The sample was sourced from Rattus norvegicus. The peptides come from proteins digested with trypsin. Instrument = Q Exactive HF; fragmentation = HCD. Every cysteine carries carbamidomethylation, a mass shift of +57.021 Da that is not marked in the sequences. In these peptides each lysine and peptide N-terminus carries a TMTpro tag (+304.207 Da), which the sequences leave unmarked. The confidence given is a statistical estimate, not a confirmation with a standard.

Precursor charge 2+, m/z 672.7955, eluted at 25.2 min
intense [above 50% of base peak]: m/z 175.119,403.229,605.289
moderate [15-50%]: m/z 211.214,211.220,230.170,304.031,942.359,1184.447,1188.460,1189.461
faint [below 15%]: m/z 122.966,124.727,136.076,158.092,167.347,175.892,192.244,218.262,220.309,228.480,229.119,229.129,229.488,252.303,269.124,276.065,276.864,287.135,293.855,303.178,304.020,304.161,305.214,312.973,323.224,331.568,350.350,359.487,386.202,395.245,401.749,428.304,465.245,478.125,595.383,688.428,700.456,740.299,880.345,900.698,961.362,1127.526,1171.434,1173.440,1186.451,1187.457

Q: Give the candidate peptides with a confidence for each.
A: CCDSDVER (0.99)

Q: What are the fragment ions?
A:
  175.119 y1 +R
  304.161 y2 +E
  403.229 y3 +V
  605.289 y5 +SD
  880.345 y7 +CD
  465.245 b1 +C
  740.299 b3 +CD
  942.359 b5 +SD
  158.092 y1-NH3
  287.135 y2-NH3
  386.202 y3-NH3
  229.119 internal-VE
  276.065 internal-CD
  478.125 internal-CDSD
  305.214 whole tag